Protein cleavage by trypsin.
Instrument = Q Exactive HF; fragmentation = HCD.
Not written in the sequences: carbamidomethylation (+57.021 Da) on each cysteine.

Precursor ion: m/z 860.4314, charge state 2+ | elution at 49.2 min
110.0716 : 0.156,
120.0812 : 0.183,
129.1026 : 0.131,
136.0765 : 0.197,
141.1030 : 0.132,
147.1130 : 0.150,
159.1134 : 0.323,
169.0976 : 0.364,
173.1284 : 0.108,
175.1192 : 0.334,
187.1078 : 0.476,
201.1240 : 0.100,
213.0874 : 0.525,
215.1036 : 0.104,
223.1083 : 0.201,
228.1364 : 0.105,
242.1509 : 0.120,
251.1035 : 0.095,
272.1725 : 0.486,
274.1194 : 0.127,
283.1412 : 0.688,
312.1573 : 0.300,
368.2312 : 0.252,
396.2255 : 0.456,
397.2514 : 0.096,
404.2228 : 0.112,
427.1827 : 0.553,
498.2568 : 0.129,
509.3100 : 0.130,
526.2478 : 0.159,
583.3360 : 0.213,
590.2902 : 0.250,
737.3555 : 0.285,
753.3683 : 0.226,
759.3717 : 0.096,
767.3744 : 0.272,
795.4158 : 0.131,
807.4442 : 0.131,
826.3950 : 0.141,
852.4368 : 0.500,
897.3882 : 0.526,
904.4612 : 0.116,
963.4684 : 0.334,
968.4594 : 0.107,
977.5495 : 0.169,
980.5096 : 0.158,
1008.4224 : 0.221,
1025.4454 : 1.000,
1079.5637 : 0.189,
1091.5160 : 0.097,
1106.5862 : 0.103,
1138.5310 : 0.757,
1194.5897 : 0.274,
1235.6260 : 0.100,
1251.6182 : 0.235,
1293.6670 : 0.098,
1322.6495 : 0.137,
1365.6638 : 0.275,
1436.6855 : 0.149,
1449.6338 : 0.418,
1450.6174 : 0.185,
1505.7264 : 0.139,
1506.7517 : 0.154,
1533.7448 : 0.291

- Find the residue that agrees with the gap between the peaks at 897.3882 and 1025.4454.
  They sit 128.0572 apart, and that matches glutamine (Q) (residue mass 128.0586).

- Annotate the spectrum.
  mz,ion
175.1192,y1+
404.2228,y3+
590.2902,y5+
737.3555,y6+
897.3882,y7+
1025.4454,y8+
1138.5310,y9+
1251.6182,y10+
1365.6638,y11+
1436.6855,y12+
1533.7448,y13+
767.3744,y13++
187.1078,b2+
1008.4224,y8-NH3+
169.0976,b2-H2O+
159.1134,a2+
283.1412,int PAN
396.2255,int PANL
509.3100,int PANLL
120.0812,F immonium

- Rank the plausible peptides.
  1) SVPANLLQCFGEQTR (confident, 99%)

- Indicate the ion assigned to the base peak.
  At m/z 1025.4454: y8+, corresponding to the last 8 residues (QCFGEQTR), charge 1+.

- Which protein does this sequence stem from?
  Aminoacyl tRNA synthase complex-interacting multifunctional protein 2 (AIMP2, Q0II26), residues 160 to 174.

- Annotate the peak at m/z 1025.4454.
  At m/z 1025.4454: y8+, corresponding to the last 8 residues (QCFGEQTR), charge 1+.